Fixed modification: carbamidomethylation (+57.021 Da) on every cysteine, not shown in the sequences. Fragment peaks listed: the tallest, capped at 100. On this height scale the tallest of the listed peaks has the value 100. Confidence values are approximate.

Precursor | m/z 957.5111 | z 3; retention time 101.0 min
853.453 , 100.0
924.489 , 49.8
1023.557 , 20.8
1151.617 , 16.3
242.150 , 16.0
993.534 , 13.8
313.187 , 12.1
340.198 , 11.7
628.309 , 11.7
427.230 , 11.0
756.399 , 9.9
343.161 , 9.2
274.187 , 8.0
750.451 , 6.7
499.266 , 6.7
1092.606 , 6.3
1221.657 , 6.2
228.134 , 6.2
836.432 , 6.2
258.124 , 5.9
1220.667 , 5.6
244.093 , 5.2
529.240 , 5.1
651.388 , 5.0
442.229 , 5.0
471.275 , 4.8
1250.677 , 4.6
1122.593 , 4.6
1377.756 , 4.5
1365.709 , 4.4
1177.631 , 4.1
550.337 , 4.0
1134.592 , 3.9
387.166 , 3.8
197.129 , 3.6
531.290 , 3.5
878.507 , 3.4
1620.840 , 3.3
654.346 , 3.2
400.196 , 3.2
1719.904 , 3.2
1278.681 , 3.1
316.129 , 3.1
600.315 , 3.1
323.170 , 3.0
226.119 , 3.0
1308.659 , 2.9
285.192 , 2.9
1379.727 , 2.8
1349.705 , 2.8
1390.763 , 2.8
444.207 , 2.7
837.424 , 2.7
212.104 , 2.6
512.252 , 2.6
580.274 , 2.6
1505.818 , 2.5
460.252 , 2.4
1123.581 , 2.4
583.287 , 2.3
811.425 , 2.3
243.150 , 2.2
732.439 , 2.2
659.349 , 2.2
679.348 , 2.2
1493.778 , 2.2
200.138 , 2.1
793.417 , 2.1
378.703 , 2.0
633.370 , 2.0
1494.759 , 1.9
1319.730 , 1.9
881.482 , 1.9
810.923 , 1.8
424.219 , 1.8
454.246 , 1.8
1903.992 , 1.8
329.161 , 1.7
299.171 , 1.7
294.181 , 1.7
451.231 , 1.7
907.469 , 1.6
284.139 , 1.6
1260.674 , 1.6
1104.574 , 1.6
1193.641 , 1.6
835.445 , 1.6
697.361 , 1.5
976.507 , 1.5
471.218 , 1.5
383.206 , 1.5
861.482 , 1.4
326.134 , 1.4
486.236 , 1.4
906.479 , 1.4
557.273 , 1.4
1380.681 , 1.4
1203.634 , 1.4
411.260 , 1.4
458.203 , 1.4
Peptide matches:
1) AAVAWEPNKPLTVQDVQVAPPQAGEVR (confident)
Monoisotopic mass: 2869.5086 Da | Precursor error: +1.0 ppm | Bond coverage: 18 of 26 | Observed mass: 2869.511 Da | Order taken from the database: A1-V3, P7-L11, G24-E25, V26-R27
Labelled peaks:
853.453  y(8)
924.489  y(9)
1023.557  y(10)
1151.617  y(11)
242.150  b(3)
313.187  b(4)
340.198  PNK internal
628.309  b(6)
427.230  y(8)^2
756.399  y(7)
343.161  VQD internal
274.187  y(2)
499.266  b(5)
228.134  VQ internal
836.432  y(8)-17
258.124  AW internal
244.093  QD internal
442.229  VQDV internal
471.275  a(5)
1250.677  y(12)
1377.756  b(13)
1365.709  y(13)
1177.631  b(11)
550.337  PNKPL internal
1134.592  y(11)-17
387.166  AWE internal
531.290  y(5)
1620.840  b(15)
654.346  PLTVQD internal
1719.904  b(16)
1278.681  b(12)
316.129  WE internal
600.315  a(6)
323.170  PPQ internal
226.119  PQ internal
285.192  a(4)
444.207  TVQD internal
212.104  PN internal
580.274  PPQAGE internal
1505.818  b(14)
460.252  y(4)
811.425  b(15)^2 M+1
659.349  y(6)
1493.778  y(14)
200.138  VQ-28 internal
378.703  y(7)^2
810.923  b(15)^2
299.171  QVA internal
451.231  PPQAG internal
907.469  y(9)-17
1260.674  b(12)-18
835.445  y(8)-18
471.218  QDVQ internal
486.236  VAWE internal
906.479  y(9)-18
411.260  PLTV internal

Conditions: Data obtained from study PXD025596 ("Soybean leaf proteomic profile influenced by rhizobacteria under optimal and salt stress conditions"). Sampled organism(s): Glycine max. The sample: material: leaf; setting: growth chamber, vermiculite; time: 28 days after planting. Proteolysis: trypsin. Instrument = Q Exactive HF.